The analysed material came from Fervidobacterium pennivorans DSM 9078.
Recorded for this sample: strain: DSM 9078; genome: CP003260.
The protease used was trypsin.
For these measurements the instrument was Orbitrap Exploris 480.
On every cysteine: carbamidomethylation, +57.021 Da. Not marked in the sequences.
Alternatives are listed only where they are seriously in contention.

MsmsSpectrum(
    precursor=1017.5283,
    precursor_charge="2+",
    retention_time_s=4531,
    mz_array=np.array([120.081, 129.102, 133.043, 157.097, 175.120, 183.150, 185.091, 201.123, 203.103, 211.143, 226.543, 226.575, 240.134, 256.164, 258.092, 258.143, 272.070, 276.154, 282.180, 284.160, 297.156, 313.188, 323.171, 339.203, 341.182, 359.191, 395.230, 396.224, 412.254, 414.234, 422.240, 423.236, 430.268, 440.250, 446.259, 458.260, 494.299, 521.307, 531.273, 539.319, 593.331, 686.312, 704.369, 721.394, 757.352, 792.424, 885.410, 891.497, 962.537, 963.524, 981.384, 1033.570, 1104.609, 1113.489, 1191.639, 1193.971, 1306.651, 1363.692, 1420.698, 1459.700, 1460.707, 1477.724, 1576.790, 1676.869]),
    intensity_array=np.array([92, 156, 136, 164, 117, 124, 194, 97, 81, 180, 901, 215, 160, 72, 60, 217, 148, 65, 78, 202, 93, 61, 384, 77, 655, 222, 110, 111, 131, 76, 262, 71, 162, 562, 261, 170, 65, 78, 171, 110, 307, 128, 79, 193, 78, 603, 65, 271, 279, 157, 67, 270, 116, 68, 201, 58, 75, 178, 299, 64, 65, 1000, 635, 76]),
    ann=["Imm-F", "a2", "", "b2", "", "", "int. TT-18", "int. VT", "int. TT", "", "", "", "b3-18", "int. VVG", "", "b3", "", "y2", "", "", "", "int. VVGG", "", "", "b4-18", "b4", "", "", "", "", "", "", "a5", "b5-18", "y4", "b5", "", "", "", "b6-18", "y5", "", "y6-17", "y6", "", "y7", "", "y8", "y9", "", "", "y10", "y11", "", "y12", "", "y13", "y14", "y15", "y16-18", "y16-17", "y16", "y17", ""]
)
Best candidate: GVTTVVGGGDSAAAVAQFGLEK, probability 99%
Protein match: Phosphoglycerate kinase (pgk, H9UA74) | Location: 346-367 | Organism: Fervidobacterium pennivorans | Measured neutral mass: 2033.042 Da | Residues the ladder does not order: G1-V2, G19-L20, E21-K22